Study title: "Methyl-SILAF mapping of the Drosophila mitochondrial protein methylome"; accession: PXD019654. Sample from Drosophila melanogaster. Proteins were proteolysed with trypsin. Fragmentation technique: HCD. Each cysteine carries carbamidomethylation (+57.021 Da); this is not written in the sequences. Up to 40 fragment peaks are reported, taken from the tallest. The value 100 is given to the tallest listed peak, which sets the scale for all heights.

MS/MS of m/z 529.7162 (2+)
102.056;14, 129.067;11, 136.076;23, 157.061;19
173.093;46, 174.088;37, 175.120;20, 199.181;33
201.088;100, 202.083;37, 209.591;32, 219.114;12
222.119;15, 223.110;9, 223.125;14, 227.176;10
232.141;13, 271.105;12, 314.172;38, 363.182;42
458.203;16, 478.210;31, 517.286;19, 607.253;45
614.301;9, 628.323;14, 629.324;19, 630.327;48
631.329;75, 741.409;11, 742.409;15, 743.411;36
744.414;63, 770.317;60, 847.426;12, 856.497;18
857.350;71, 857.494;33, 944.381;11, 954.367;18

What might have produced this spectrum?
NSSYEDMGR, probability 99%

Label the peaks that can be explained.
y7 857.350 | y6 770.317 | y5 607.253 | y3 363.182 | a2 174.088 | b2 202.083 | y4 478.210 | immonium Y 136.076 | y1 175.120 | immonium E 102.056 | y2 232.141 | b3-H2O 271.105 | y8 944.381

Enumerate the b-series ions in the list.
b2.